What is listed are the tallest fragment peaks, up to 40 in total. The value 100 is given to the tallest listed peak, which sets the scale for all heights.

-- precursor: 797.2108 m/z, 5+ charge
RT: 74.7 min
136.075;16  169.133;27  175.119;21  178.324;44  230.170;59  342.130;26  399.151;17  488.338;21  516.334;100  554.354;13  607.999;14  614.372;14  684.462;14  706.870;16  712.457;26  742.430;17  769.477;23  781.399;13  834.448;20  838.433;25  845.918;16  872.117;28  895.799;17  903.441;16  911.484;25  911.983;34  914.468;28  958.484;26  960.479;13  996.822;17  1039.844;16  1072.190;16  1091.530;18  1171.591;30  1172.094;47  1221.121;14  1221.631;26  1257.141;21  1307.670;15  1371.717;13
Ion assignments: y1+ +R 175.119 | y7+ 834.448 | y13++ 911.484 | y13+++ 607.999 | y17++ 1171.591 | y17+++ 781.399 | y18++ +V 1221.121 | y22+++ 914.468 | b3+ +SAK[TMT6plex] 516.334 | b5+ +PV 712.457 | b6+ +G 769.477 | y14-NH3++ 960.479 | a3+ 488.338 | a5+ 684.462 | internal-PED 342.130 | internal-GPED 399.151 | imm(Y) 136.075 | tag ion 230.170 | y13++ isotope 911.983 | y17++ isotope 1172.094 | y18++ isotope 1221.631
Match: SAK[TMT6plex]PVGPEDMGATAVYELDTEK[TMT6plex]ERDAQAIFER
ID confidence: fairly high
PTMs: a TMT 6/10/11-plex tag on K3 and a TMT 6/10/11-plex tag on K22; Mass error: -0.5 ppm; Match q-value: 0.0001; Protein: E3 ubiquitin-protein ligase RNF113A (RNF113A, O15541); Protein positions: 105-136; Organism: Homo sapiens; Precursor neutral mass: 3981.018 Da; Stretches of unproven order: S1-K3, P4-V5, P7-M10, G11-A14, Y16-D19, T20-D25, A26-E31

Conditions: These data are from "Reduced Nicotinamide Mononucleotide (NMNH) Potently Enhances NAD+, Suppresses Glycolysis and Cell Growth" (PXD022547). The sample was obtained from Homo sapiens. Conditions of this sample: material: cultured cells. Digestion: trypsin. For these measurements the instrument was Orbitrap Fusion Lumos and fragmentation was done by HCD.